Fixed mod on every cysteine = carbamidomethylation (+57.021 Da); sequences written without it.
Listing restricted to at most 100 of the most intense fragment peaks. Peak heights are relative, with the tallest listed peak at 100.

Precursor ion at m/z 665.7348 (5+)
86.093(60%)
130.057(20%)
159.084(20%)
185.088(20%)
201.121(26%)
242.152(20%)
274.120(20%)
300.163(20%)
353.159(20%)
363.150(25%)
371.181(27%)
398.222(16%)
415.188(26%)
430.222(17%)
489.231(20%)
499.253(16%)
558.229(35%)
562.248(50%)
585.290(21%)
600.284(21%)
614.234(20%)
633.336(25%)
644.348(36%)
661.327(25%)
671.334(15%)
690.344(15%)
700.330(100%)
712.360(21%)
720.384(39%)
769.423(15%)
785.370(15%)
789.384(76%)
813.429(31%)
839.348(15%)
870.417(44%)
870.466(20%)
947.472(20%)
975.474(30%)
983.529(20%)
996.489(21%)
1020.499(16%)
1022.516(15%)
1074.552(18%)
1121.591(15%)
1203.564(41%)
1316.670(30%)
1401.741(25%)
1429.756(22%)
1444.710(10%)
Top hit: REEFVQWVELLPDTQTPSWLGLPNNAER
Probability correct: 90%
Mods: none | Chemical formula: C150H226N40O46 | Theoretical neutral mass: 3323.6575 Da | Precursor mass error: -6.0 ppm | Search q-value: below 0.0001 | Protein match: Cytoplasmic dynein 1 heavy chain 1 (DYNC1H1, Q14204) | Protein's organism: Homo sapiens | Neutral mass: 3323.638 Da
Explained peaks:
* 415.19 = b3
* 633.34 = a5
* 661.33 = b5
* 700.33 = y6
* 789.38 = b6
* 813.43 = y7
* 947.47 = a7
* 975.47 = b7
* 983.53 = y9
* 996.49 = y18-NH3 2+
* 1074.55 = b8
* 1203.56 = b9
* 1316.67 = b10
* 1429.76 = b11

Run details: The material is from Homo sapiens. Protease used: trypsin. These spectra were measured on TripleTOF 5600.